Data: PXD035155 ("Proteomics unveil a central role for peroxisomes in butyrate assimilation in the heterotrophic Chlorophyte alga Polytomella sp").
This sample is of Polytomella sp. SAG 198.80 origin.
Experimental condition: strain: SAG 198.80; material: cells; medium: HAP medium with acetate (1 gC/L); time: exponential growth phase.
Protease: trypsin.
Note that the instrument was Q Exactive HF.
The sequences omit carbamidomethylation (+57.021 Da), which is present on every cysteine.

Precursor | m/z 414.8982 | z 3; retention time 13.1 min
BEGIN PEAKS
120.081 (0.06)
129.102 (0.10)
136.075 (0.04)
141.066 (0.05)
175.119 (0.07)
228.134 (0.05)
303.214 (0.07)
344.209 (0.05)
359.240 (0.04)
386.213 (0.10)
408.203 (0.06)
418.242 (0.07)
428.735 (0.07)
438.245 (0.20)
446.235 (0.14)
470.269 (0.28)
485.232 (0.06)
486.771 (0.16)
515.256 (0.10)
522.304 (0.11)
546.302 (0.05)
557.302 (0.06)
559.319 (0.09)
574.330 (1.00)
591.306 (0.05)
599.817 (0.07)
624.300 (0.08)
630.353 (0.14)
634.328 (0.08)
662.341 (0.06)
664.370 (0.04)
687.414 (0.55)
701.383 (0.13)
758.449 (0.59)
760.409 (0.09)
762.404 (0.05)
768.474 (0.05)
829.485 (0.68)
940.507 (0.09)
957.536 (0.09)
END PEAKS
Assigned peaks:
  303.214 y2 +RK
  418.242 y3 +D
  574.330 y5 +GV
  687.414 y6 +L
  344.209 y6++
  758.449 y7 +A
  829.485 y8 +A
  957.536 y9 +Q
  485.232 b5
  129.102 y1-H2O
  557.302 y5-NH3
  940.507 y9-NH3
  470.269 y9-H2O++
  228.134 int(VQ)
Peptide call: ADVQAALGVDRK
Confidence: 99%
Molecular formula: C52H91N17O18
Calculated monoisotopic mass: 1241.6728 Da
Matched intensity: 63%
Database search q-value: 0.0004
Measured neutral mass: 1241.673 Da
Order not fixed by the main ion series: A1-V3, G8-V9, R11-K12